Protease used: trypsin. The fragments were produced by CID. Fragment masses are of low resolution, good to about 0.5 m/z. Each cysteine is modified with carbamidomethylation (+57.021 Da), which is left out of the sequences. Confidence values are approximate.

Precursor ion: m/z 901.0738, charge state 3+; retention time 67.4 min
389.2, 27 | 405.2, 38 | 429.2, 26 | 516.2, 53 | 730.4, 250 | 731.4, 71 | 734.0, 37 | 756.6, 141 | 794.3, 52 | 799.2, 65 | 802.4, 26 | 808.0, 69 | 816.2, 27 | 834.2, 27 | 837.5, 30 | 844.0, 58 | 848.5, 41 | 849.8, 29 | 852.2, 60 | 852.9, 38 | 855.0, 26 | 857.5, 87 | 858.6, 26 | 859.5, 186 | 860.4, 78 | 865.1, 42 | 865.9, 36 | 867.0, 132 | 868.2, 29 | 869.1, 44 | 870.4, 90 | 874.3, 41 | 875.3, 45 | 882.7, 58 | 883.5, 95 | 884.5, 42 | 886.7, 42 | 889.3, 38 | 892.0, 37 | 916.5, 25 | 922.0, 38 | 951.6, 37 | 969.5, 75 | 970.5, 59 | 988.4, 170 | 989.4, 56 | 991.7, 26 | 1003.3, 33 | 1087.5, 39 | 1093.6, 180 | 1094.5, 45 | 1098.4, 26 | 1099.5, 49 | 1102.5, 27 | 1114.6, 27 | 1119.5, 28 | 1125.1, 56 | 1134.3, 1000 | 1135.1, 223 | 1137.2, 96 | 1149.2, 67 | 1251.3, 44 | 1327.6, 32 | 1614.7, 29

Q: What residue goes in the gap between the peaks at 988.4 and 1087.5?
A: Delta = 99.1; match: valine (V) (residue mass 99.1).

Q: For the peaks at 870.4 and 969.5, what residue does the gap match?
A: The gap comes to 99.1. The residue that fits is valine (V), residue mass 99.1.

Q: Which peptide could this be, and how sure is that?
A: SLDLSPDAAVEEEEEVEEPEVEEK
P(correct): 99%

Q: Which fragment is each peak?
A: 730.4 (y6) | 859.5 (y7) | 1093.6 (y19++) | 988.4 (y8) | 867.0 (y14++) | 1137.2 (y20++) | 870.4 (b9) | 857.5 (b16++) | 860.4 (y7 isotope) | 969.5 (b10) | 731.4 (y6 isotope) | 808.0 (b15++) | 989.4 (y8 isotope) | 516.2 (b5) | 1099.5 (b20++) | 1087.5 (y9) | 922.0 (b17++) | 405.2 (y3) | 1327.6 (y11-H2O) | 1614.7 (b15) | 429.2 (b4) | 802.4 (y13++) | 916.5 (y15++)